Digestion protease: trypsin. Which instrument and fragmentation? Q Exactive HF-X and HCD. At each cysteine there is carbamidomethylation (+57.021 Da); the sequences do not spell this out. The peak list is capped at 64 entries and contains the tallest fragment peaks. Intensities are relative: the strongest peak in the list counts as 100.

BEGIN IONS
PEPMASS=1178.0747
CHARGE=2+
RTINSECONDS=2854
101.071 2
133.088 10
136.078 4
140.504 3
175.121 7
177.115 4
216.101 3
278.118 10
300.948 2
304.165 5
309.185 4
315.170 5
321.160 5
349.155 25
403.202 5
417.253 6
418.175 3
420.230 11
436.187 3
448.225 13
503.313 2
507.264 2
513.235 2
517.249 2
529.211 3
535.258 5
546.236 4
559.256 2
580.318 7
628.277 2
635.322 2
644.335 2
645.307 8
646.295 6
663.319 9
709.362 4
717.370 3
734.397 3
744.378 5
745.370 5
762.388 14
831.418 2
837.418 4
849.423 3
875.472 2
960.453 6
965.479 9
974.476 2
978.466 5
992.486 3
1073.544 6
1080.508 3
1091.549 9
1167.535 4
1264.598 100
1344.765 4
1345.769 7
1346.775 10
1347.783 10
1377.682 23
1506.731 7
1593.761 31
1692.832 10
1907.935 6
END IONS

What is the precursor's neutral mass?
The neutral mass is 2354.135 Da, from (m/z − 1.00728) × 2.

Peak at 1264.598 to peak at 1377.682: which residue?
Taking the difference yields 113.084, in agreement with leucine or isoleucine (L/I), residue mass 113.084.

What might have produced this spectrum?
GGYAVSQVSELPSDQQEYLER
Probability correct: 0.99

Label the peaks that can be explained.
[(101.071, "immonium Q"), (136.078, "immonium Y"), (175.121, "y1"), (216.101, "SQ internal"), (278.118, "b3"), (304.165, "y2"), (315.170, "VSQ internal"), (321.160, "a4"), (349.155, "b4"), (417.253, "y3"), (420.230, "a5"), (448.225, "b5"), (507.264, "a6"), (517.249, "b6-H2O"), (535.258, "b6"), (580.318, "y4"), (635.322, "a7"), (645.307, "b7-H2O"), (646.295, "b7-NH3"), (663.319, "b7"), (709.362, "y5"), (734.397, "a8"), (744.378, "b8-H2O"), (762.388, "b8"), (831.418, "b9-H2O"), (837.418, "y6"), (849.423, "b9"), (960.453, "b10-H2O"), (965.479, "y7"), (978.466, "b10"), (1073.544, "b11-H2O"), (1080.508, "y8"), (1091.549, "b11"), (1167.535, "y9"), (1264.598, "y10"), (1377.682, "y11"), (1506.731, "y12"), (1593.761, "y13"), (1692.832, "y14"), (1907.935, "y16")]

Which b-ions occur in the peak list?
b3, b4, b5, b6, b7, b8, b9, b10 and b11.

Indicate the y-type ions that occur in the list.
y1, y2, y3, y4, y5, y6, y7, y8, y9, y10, y11, y12, y13, y14 and y16.

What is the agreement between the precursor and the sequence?
The computed m/z is 1178.0586; the error is therefore +13.7 ppm.